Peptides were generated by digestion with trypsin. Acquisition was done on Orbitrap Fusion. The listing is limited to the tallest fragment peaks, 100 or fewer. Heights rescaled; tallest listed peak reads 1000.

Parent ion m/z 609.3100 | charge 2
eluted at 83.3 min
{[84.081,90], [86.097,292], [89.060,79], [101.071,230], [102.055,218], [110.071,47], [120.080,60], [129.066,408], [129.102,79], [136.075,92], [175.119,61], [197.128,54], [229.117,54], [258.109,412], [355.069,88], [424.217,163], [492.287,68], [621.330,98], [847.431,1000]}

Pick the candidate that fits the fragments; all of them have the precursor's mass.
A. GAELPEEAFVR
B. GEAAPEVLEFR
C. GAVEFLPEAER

Chosen: A (GAELPEEAFVR). Matched b and y ion counts: 7 for A, 2 for B and 2 for C.

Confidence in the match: secure
Peak annotations: {"immonium L/I": 86.097, "a2": 101.071, "immonium E": 102.055, "immonium F": 120.080, "b2": 129.066, "y1": 175.119, "b3": 258.109, "y7²⁺": 424.217, "y4": 492.287, "y5": 621.330, "y7": 847.431}